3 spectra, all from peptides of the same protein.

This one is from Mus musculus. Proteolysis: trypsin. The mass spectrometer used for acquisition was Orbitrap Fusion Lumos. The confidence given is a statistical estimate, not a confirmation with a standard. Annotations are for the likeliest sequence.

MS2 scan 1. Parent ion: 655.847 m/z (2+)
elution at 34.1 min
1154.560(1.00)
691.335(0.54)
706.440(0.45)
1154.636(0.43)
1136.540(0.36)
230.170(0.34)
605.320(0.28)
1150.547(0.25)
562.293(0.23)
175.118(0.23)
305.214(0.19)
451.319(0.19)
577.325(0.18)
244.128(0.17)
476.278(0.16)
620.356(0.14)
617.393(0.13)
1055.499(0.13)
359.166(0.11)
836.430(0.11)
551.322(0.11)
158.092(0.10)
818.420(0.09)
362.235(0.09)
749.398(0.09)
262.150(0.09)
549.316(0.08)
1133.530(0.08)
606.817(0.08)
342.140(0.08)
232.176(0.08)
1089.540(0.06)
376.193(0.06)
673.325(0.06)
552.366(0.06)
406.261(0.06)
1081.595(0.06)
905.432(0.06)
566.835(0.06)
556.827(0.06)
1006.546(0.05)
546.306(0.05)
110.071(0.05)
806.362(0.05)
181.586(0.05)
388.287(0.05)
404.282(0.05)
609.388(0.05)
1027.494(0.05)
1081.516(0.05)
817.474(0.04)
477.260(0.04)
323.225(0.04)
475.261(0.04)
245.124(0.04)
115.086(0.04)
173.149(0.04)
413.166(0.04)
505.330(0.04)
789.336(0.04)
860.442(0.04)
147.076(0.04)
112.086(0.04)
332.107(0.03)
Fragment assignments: 112.086 [imm. R-NH3], 158.092 [y1-NH3], 175.118 [y1], 245.124 [y2-NH3], 262.150 [y2], 305.214 [whole tag], 332.107 [int. DES], 359.166 [y3-NH3], 376.193 [y3], 406.261 [b1], 475.261 [y4], 505.330 [b2], 562.293 [y5], 620.356 [b3], 673.325 [y6-H2O], 691.335 [y6], 749.398 [b4], 789.336 [y7-NH3], 806.362 [y7], 818.420 [b5-H2O], 836.430 [b5], 905.432 [y8]
Best candidate: [TMTpro]-TVDESVNSR
Confidence in the match: high, 99%
Also possible: none found
Apparently also in the isolation window: [TMTpro]-GNEPGTK[TMTpro] (2+), giving 451.319 [y1], 476.278 [b2], 552.366 [y2], 605.320 [b3], 609.388 [y3], 706.440 [y4], 860.442 [b6]

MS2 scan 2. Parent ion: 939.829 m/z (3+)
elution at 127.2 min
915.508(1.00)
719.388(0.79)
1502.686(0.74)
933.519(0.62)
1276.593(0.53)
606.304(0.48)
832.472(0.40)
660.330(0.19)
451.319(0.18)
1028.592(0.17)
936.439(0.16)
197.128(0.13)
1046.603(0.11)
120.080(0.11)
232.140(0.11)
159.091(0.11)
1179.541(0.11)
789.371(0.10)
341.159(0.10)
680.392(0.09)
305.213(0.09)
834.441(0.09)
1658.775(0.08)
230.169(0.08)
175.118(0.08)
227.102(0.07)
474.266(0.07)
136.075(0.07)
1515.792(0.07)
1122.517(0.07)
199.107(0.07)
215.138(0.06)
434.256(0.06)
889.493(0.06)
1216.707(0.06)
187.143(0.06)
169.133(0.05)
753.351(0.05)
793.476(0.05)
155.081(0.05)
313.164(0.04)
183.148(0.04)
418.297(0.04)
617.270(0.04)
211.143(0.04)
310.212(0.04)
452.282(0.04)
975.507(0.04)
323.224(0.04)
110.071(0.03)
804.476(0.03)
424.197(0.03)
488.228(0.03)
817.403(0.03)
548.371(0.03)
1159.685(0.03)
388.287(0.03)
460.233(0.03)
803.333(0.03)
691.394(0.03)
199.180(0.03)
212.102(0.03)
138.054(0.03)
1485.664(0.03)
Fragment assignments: 120.080 [imm. F], 155.081 [int. PG], 159.091 [imm. W], 169.133 [int. VP-CO], 175.118 [y1], 187.143 [int. IT-CO], 197.128 [int. VP], 199.107 [int. PE-CO], 215.138 [int. IT], 227.102 [int. PE], 232.140 [y2], 305.213 [whole tag], 341.159 [int. PGW], 434.256 [b1], 474.266 [y4], 488.228 [int. PGWF], 606.304 [b3], 617.270 [int. PGWFE], 660.330 [y6], 691.394 [a4], 719.388 [b4], 789.371 [y7], 804.476 [a5], 832.472 [b5], 915.508 [b6-H2O], 933.519 [b6], 936.439 [y8], 1028.592 [b7-H2O], 1046.603 [b7], 1122.517 [y9], 1159.685 [b8], 1179.541 [y10], 1216.707 [b9], 1276.593 [y11], 1485.664 [y13-NH3], 1502.686 [y13], 1658.775 [y15]
Best candidate: [TMTpro]-EGDLITIIGVPEPGWFEGELEGR
Confidence in the match: high, 99%
Also possible: none found

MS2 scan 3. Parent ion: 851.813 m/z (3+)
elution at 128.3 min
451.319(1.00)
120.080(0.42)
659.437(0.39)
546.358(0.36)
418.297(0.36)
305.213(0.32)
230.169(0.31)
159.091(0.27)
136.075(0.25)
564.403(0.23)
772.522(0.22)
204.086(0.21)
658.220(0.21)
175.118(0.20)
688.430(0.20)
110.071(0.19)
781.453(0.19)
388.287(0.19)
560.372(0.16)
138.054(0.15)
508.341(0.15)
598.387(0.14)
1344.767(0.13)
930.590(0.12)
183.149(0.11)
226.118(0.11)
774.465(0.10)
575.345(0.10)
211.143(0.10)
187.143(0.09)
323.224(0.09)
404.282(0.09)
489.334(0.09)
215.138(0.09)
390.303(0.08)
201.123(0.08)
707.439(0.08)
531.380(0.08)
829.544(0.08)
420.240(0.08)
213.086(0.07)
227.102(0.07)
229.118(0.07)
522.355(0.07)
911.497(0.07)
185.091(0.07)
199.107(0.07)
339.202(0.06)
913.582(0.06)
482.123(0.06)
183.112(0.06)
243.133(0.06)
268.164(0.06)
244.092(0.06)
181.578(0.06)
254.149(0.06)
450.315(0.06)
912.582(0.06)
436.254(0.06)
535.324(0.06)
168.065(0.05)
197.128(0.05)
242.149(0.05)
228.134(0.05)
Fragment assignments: 159.091 [imm. W], 305.213 [whole tag], 390.303 [a1], 418.297 [b1], 451.319 [y1], 546.358 [b2], 564.403 [y2], 659.437 [b3], 772.522 [b4], 781.453 [y4], 829.544 [b5], 912.582 [b6-H2O], 913.582 [b6-H2O 13C], 930.590 [b6], 1344.767 [b10]
Best candidate: [TMTpro]-IQILGTLEDGWLEGC[Carbamidomethyl]LK[TMTpro]
Confidence in the match: high, 99%
Also possible: none found

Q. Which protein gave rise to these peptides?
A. Dynamin-binding protein (Dnmbp, Q6TXD4).